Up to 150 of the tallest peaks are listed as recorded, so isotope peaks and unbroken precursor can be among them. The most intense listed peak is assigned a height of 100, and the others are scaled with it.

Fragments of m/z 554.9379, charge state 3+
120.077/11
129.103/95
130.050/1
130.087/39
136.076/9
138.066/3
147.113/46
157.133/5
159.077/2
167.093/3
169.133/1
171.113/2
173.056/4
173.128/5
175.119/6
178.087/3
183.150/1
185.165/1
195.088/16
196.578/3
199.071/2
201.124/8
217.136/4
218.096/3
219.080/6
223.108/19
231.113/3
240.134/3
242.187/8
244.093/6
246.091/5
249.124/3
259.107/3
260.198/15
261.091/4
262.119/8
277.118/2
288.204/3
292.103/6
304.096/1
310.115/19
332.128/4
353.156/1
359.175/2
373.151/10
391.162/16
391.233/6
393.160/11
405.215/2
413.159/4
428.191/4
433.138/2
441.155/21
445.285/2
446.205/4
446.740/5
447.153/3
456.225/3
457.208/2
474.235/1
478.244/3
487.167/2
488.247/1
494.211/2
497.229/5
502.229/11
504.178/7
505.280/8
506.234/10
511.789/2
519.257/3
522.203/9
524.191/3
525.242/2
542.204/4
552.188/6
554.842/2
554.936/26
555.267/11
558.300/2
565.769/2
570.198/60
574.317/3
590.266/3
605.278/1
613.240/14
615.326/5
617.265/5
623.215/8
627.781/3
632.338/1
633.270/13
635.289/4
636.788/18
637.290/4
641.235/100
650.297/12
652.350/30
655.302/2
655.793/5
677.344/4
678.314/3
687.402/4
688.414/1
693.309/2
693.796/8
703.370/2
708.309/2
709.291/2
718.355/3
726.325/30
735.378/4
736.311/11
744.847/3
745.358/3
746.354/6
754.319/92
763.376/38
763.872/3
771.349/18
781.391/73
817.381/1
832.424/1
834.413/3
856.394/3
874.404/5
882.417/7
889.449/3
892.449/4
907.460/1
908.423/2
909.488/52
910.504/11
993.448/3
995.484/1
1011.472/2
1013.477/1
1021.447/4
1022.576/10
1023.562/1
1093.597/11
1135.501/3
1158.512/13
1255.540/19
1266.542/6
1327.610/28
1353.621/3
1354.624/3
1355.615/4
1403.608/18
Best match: HGDMEALKEFNMIK (prob. 0.99)
PTMs: none; Precursor mass error: +0.8 ppm; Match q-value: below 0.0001; Protein: DEAD/DEAH box helicase (SMACR_01134, A0A8S8ZM46); Organism: Sordaria macrospora; Residues whose order the peaks leave open: none
Annotated peaks:
129.103  y_1-H2O+
130.087  y_1-NH3+
147.113  y_1+
167.093  a_2+
173.056  int. GD
195.088  b_2+
218.096  int. NM-CO
242.187  y_2-H2O+
246.091  int. NM
249.124  int. EF-CO
259.107  int. EF-H2O
260.198  y_2+
261.091  int. ME
262.119  int. FN
277.118  int. EF
292.103  b_3-H2O+
304.096  int. GDM
310.115  b_3+
332.128  int. MEA
359.175  int. NMI
373.151  int. EFN-H2O
391.162  int. EFN
391.233  y_3+
393.160  int. FNM
405.215  int. KEF
413.159  a_4+
433.138  int. GDME
441.155  b_4+
447.153  int. DMEA
497.229  b_9-H2O++
505.280  y_4+
506.234  b_9++
511.789  y_8++
519.257  int. KEFN
522.203  int. EFNM
542.204  a_5+
552.188  b_5-H2O+
554.936  precursor+++
555.267  precursor+++ 13C
570.198  b_5+
613.240  a_6+
627.781  b_11-H2O++
636.788  b_11++
637.290  b_11++ 13C
641.235  b_6+
652.350  y_5+
677.344  y_11++
693.309  b_12-H2O++
693.796  b_12-NH3++
726.325  a_7+
736.311  b_7-H2O+
754.319  b_7+
763.376  y_13++
763.872  y_13++ 13C
781.391  y_6+
882.417  b_8+
909.488  y_7+
993.448  b_9-H2O+
1022.576  y_8+
1255.540  b_11-NH3+
1403.608  b_12+

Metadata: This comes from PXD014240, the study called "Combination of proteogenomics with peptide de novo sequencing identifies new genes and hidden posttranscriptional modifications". The sample was taken from Sordaria macrospora. Experimental condition: strain: R19027 (wild type); genotype: wild type; genome: PRJNA391581; material: mycelium; time: 7 days; medium: BMM liquid medium; method: trypsin digestion, pH 8. enzyme=trypsin.